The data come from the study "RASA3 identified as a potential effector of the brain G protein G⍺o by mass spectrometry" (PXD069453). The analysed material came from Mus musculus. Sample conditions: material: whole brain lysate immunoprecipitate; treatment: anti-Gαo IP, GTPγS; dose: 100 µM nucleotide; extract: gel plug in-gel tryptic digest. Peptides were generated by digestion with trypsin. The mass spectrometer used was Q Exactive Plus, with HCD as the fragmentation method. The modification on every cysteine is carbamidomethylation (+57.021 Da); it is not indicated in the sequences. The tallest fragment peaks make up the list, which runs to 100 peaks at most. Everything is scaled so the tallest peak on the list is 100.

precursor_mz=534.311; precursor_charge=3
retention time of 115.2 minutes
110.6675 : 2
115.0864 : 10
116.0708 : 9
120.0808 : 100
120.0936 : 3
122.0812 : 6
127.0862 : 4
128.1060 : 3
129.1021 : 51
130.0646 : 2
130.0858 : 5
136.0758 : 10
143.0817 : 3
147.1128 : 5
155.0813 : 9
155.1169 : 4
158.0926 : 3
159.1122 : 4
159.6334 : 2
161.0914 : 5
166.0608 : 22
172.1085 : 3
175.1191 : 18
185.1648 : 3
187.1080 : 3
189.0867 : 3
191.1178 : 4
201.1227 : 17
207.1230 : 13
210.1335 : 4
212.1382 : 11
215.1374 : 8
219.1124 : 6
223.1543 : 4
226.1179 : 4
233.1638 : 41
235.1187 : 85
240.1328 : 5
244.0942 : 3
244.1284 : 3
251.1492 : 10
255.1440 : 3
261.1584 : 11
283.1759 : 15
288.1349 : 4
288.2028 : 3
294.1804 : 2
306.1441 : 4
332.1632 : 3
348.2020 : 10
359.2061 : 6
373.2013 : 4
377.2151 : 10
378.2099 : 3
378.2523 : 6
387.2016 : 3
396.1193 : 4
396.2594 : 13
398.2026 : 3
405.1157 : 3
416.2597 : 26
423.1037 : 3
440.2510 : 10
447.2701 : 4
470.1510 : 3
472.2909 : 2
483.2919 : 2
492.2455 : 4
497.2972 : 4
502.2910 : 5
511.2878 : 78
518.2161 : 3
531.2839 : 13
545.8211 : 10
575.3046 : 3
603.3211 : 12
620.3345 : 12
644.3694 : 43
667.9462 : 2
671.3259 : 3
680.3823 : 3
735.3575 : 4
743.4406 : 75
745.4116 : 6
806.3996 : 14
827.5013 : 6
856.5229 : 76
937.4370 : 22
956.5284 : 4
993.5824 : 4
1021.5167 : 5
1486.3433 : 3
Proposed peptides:
- [+26.0157]-AGKLDPHLVLDQLR - likely
Precursor neutral mass: 1599.911 Da
Identified fragments:
| m/z | ion |
|---|---|
| 175.1191 | y1 |
| 288.2028 | y2 |
| 416.2597 | y3 |
| 531.2839 | y4 |
| 644.3694 | y5 |
| 743.4406 | y6 |
| 856.5229 | y7 |
| 993.5824 | y8 |
| 497.2972 | y8++ |
| 545.8211 | y9++ |
| 440.2510 | y11+++ |
| 155.0813 | b2 |
| 283.1759 | b3 |
| 396.2594 | b4 |
| 511.2878 | b5 |
| 373.2013 | b7++ |
| 158.0926 | y1-NH3 |
| 378.2523 | b4-H2O |
| 127.0862 | a2 |
| 483.2919 | a5 |
| 348.2020 | internal-PHL |
| 447.2701 | internal-PHLV |